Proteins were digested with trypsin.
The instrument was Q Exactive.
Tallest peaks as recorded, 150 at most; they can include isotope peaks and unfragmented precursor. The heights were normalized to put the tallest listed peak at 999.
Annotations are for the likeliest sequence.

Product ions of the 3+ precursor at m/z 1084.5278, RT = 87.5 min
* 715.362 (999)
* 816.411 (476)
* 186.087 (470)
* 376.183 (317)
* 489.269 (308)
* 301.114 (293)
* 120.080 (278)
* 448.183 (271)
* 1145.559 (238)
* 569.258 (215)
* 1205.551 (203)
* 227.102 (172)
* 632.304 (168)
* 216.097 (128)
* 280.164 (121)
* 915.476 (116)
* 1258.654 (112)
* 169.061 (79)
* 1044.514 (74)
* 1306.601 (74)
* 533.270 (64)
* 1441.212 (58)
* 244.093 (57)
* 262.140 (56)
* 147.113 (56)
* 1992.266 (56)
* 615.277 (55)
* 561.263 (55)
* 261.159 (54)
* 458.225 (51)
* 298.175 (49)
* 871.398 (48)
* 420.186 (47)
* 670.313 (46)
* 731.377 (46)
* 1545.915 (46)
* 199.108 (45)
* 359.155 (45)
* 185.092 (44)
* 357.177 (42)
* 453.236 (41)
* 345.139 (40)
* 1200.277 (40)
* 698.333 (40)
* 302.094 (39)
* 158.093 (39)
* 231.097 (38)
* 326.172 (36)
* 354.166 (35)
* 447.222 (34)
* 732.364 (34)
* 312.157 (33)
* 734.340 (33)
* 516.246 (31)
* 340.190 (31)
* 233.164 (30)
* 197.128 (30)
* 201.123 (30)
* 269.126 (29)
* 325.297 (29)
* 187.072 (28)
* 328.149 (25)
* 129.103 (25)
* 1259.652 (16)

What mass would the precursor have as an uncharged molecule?
3250.562 Da. Working: subtract the proton mass 1.00728 from the m/z, then multiply by 3.

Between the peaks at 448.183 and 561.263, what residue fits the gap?
gap=113.080; residue=leucine or isoleucine (L/I); residue mass=113.084

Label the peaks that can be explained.
ion	m/z
y1	147.113
y2	262.140
y3	376.183
y4	489.269
y6	715.362
y7	816.411
y8	915.476
y9	1044.514
y11	1258.654
b2	186.087
b3	301.114
b4	448.183
b5	561.263
b6	632.304
b7	731.377
y1-H2O	129.103
y3-NH3	359.155
y6-NH3	698.333
b2-NH3	169.061
b6-NH3	615.277
a2	158.093
a4	420.186
a5	533.270
AD internal	187.072
TP internal	199.108
VT internal	201.123
NT internal	216.097
PE internal	227.102
TE internal	231.097
FI-CO internal	233.164
NE internal	244.093
FI internal	261.159
VTP-H2O internal	280.164
VTP internal	298.175
TPE internal	328.149
TNE internal	345.139
NEL internal	357.177
ADFI internal	447.222
TNEL internal	458.225
PELND internal	569.258
imm F	120.080
y11 iso1	1259.652

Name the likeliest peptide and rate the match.
NADFIAVGEDIANTAFTNELTEVTPELNDK (99%)

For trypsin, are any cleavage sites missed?
The peptide contains none.